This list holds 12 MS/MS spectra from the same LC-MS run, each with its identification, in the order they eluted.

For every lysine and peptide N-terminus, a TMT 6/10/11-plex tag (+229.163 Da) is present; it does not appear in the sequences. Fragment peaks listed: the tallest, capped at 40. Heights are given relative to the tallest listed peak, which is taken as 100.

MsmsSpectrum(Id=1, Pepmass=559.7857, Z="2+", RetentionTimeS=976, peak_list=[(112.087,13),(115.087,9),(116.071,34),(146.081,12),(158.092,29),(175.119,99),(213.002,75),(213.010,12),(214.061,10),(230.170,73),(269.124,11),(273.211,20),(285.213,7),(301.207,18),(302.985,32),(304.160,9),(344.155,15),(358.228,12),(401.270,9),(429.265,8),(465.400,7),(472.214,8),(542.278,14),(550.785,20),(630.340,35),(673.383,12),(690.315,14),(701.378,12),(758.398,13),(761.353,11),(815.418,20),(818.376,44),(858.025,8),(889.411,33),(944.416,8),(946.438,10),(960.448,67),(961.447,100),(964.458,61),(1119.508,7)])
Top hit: AGAGSGAGGER
ID confidence: 0.99
Peaks accounted for:
y1 175.119
intact tag 230.170
y10 818.376
b6 630.340
y1-NH3 158.092
p-H2O++ 550.785
a1 273.211
b9 815.418
b1 301.207
y3-NH3 344.155
y8 690.315
imm. R-NH3 112.087
b8 758.398
b7 701.378
b2 358.228
a7 673.383
y9 761.353
y2 304.160
a3 401.270
b3 429.265
y5-NH3 472.214

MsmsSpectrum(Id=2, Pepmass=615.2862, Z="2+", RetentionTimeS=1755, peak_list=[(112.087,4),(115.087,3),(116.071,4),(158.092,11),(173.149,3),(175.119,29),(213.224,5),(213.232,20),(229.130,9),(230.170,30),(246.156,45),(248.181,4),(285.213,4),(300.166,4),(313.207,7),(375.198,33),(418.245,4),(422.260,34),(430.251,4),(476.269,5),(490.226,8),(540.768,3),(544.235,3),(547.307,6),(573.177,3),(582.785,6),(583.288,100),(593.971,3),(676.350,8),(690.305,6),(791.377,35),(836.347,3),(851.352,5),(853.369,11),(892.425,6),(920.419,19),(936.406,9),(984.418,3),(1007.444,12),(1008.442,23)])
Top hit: M[Oxidation]YAEDEAR
ID confidence: 0.99
Peaks accounted for:
p-CH4SO++ 583.288
y2 246.156
b5-CH4SO 791.377
y3 375.198
intact tag 230.170
y1 175.119
b6-CH4SO 920.419
y7 853.369
y1-NH3 158.092
y2-NH3 229.130
b4-CH4SO 676.350
y4 490.226
b3-CH4SO 547.307
y6 690.305
b2-CH4SO 476.269
imm. R-NH3 112.087
y7-NH3 836.347
b6 984.418

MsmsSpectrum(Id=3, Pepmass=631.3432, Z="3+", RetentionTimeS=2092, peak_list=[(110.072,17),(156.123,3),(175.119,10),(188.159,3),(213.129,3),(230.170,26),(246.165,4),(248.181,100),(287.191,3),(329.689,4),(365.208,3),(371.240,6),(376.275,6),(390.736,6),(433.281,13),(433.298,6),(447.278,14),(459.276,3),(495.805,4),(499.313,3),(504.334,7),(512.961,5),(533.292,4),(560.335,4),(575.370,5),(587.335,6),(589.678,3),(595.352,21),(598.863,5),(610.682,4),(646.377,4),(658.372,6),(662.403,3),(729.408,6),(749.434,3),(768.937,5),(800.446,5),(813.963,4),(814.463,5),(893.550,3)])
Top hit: SAAQAAAQTNSSAAGK
ID confidence: 0.99
Peaks accounted for:
intact tag 230.170
y3 504.334
b5 658.372
y2 433.298
b4 587.335
y1 376.275
b6 729.408
b7 800.446
y4 575.370
y6 749.434
y5 662.403
b3 459.276

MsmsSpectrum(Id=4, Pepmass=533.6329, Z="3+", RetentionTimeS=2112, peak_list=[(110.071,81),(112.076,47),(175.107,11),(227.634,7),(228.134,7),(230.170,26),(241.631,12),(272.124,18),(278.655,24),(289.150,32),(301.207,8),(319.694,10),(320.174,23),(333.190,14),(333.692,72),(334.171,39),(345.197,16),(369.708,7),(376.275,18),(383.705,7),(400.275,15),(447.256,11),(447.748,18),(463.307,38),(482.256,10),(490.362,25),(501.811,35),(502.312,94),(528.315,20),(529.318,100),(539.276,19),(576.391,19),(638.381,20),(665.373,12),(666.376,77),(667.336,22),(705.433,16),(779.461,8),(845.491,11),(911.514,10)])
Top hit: DHGQVQELSK
ID confidence: 0.99
Peaks accounted for:
imm. H 110.071
b4++ 334.171
y2 463.307
intact tag 230.170
b4 667.336
b3 539.276
y3 576.391
y1 376.275
y4 705.433
b1 345.197
b2++ 241.631
b2 482.256
b5++ 383.705

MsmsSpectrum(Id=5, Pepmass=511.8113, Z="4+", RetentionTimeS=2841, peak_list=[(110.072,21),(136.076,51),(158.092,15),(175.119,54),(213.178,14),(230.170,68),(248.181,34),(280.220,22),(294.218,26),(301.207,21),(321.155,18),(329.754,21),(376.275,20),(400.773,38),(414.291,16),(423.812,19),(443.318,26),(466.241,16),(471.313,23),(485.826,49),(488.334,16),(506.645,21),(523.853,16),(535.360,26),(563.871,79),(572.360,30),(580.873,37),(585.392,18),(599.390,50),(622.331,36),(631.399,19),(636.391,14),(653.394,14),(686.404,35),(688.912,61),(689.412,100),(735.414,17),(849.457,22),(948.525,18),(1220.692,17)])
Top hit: ALGTNPTNAEIKK
ID confidence: 0.99
Peaks accounted for:
intact tag 230.170
y6++ 580.873
b5 686.404
b4 572.360
a3 443.318
b3 471.313
b1 301.207
y1 376.275
y7++ 631.399
y3++ 423.812
y4++ 488.334
y5++ 523.853
b2 414.291
Another precursor seems to contribute: KVNLGVGAYR (3+), giving y1 175.119, y4 466.241, y6 622.331, y7 735.414, y8 849.457, y9 948.525

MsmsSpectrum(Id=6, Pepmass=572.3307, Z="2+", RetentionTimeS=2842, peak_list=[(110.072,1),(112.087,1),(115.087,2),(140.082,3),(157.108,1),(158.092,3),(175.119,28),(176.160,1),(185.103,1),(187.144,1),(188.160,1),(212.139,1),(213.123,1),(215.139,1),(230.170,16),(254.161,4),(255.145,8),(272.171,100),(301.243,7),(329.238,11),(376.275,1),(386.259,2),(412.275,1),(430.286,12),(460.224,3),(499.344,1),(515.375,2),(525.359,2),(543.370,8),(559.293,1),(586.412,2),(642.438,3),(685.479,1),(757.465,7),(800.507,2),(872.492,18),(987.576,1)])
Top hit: VTIVDDPR
ID confidence: 0.99
Peaks accounted for:
y2 272.171
y1 175.119
b6 872.492
intact tag 230.170
b2 430.286
b1 329.238
y2-NH3 255.145
b3 543.370
a1 301.243
b5 757.465
y2-H2O 254.161
b4 642.438
y1-NH3 158.092
a3 515.375
b3-H2O 525.359
imm. R-NH3 112.087
int. TI-CO 187.144
int. TI 215.139
b2-H2O 412.275
y1-H2O 157.108

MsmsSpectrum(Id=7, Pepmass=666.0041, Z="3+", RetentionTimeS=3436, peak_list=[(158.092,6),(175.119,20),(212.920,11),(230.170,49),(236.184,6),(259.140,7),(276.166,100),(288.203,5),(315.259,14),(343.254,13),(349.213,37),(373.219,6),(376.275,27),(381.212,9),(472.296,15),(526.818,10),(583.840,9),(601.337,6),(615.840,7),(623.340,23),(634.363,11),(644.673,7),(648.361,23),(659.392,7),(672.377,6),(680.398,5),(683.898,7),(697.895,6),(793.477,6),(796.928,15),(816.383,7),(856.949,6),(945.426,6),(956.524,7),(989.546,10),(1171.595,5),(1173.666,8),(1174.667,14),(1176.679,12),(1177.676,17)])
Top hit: IRM[Oxidation]DILENEVM[Oxidation]DTR
ID confidence: 0.90
Peaks accounted for:
y2 276.166
intact tag 230.170
y1 175.119
a1 315.259
b1 343.254
b4++ 381.212
y7-CH4SO 816.383
p-CH4SO+++ 644.673
y2-NH3 259.140
b8++ 615.840
y1-NH3 158.092
y8-CH4SO 945.426
y10-CH4SO 1171.595

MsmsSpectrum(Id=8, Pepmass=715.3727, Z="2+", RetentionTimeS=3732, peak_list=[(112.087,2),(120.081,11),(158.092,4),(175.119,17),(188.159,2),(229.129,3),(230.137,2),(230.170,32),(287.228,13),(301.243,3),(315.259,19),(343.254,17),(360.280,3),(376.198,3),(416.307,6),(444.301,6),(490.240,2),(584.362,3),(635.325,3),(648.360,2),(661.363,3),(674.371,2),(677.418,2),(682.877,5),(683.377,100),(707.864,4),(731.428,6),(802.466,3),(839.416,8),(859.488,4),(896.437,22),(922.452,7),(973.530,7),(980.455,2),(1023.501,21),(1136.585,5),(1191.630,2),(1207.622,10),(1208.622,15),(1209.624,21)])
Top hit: ITM[Oxidation]GFAGNFAR
ID confidence: 0.99
Peaks accounted for:
p-CH4SO++ 683.377
intact tag 230.170
y10-CH4SO 1023.501
a1 315.259
b1 343.254
y1 175.119
imm. F 120.081
y8 839.416
y9-CH4SO 922.452
b8-CH4SO 973.530
a2 416.307
b5-CH4SO 731.428
b2 444.301
b7-CH4SO 859.488
y1-NH3 158.092
y2-NH3 229.129
b6-CH4SO 802.466
y3-NH3 376.198
b4-CH4SO 584.362
y6 635.325
imm. R-NH3 112.087
b4 648.360
y4-NH3 490.240
b10-CH4SO 1191.630

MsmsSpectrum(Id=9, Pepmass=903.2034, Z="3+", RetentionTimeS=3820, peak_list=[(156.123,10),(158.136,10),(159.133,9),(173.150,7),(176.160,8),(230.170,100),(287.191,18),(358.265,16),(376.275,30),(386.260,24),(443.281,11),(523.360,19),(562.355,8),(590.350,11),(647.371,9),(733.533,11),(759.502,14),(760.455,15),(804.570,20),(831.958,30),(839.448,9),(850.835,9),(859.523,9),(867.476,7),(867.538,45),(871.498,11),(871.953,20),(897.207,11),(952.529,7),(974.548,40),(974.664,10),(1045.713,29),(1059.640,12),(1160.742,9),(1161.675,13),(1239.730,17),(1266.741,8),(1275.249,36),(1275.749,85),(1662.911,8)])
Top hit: GVGFGLVDSEKDAAVAKK
ID confidence: 0.99
Peaks accounted for:
intact tag 230.170
y10++ 867.538
b8 974.548
y1 376.275
b12++ 831.958
y6 1045.713
b2 386.260
y3 804.570
y6++ 523.360
b1 287.191
a2 358.265
b6 760.455
y8++ 759.502
y16++ 1161.675
y14++ 1059.640
y2 733.533
b3 443.281
b4 590.350
p-H2O+++ 897.207
b5 647.371
y7 1160.742
b7 859.523
a4 562.355
b12 1662.911
b15++ 952.529
b13++ 867.476

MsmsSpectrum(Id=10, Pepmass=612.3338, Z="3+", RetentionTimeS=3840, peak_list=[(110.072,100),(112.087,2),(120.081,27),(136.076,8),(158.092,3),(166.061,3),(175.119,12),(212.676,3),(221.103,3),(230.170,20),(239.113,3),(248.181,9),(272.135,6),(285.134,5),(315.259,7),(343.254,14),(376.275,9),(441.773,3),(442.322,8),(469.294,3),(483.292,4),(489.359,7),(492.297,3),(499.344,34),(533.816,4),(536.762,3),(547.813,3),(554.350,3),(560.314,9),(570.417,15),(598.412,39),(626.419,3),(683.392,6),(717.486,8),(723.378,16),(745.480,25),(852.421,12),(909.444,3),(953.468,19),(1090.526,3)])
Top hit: LVGVFHTEYGTLNR
ID confidence: 0.99
Peaks accounted for:
imm. H 110.072
b4 598.412
b3 499.344
imm. F 120.081
b5 745.480
intact tag 230.170
y8 953.468
y6 723.378
a4 570.417
b1 343.254
y1 175.119
y7 852.421
y5 560.314
b2 442.322
a5 717.486
imm. Y 136.076
a1 315.259
y2-NH3 272.135
int. FH 285.134
b7-H2O++ 483.292
int. HT 239.113
y1-NH3 158.092
y9-H2O++ 536.762
int. HT-H2O 221.103
y9 1090.526
b7++ 492.297
b6++ 441.773
b8-H2O++ 547.813
imm. R-NH3 112.087

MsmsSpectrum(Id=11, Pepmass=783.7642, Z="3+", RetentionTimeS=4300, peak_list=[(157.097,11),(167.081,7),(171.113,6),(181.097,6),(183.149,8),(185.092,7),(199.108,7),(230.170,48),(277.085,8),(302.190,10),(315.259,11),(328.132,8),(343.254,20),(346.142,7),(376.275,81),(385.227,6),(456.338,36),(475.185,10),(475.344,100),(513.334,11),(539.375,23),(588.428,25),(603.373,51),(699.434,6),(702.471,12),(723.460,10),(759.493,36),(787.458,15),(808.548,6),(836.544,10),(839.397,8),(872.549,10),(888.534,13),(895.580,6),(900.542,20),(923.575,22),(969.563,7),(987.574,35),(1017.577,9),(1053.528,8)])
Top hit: ILM[Oxidation]PSLSPTM[Oxidation]EEGNIVK
ID confidence: 0.99
Peaks accounted for:
y2 475.344
y1 376.275
b3 603.373
intact tag 230.170
b2 456.338
y5 759.493
b7 987.574
y3 588.428
b3-CH4SO 539.375
b7-CH4SO 923.575
b6 900.542
b1 343.254
b5 787.458
y6 888.534
y4 702.471
a1 315.259
int. PS-CO 157.097
b5-CH4SO 723.460
int. PTM[Oxidation]E 475.185
b6-CH4SO 836.544
a6 872.549
y7 1017.577
int. M[Oxidation]E 277.085
int. PTM[Oxidation]-H2O 328.132
int. PS-H2O 167.081
int. PT 199.108
b7-H2O 969.563
int. PS 185.092
int. PTM[Oxidation] 346.142
int. PT-H2O 181.097
int. PT-CO 171.113

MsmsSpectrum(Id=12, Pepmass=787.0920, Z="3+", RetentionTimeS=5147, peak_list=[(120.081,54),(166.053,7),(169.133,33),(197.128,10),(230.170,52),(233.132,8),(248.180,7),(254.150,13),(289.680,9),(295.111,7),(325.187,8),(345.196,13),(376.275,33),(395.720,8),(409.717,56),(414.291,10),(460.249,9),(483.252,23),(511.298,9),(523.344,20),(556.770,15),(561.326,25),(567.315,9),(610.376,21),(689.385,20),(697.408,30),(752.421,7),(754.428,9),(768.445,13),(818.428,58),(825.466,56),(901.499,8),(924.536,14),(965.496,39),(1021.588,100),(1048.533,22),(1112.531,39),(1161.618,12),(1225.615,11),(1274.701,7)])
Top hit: LAM[Oxidation]QEFM[Oxidation]ILPVGASSFK
ID confidence: 0.99
Peaks accounted for:
y8 1021.588
b5 818.428
y6 825.466
imm. F 120.081
intact tag 230.170
b7 1112.531
b6 965.496
y1 376.275
int. PV-CO 169.133
y4 697.408
b3 561.326
b7-CH4SO 1048.533
y3 610.376
b4 689.385
y2 523.344
y7 924.536
y5 768.445
int. PVG 254.150
b8-CH4SO 1161.618
b8 1225.615
b2 414.291
int. PV 197.128
y8++ 511.298
b5-CH4SO 754.428
int. PVGA 325.187
b6-CH4SO 901.499
b9-CH4SO 1274.701
int. FM[Oxidation] 295.111

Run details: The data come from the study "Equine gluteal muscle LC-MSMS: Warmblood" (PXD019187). The biological material was derived from Equus caballus. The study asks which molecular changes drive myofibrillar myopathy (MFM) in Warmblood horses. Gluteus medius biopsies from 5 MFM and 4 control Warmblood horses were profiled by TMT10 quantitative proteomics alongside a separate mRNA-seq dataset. Experimental condition: strain: Warmblood; material: gluteus medius muscle; mixed groups: myofibrillar myopathy and control horses in one TMT10 set; extract: RIPA buffer protein extract, tryptic peptides. Proteolytic enzyme: trypsin. Spectra from Q Exactive HF.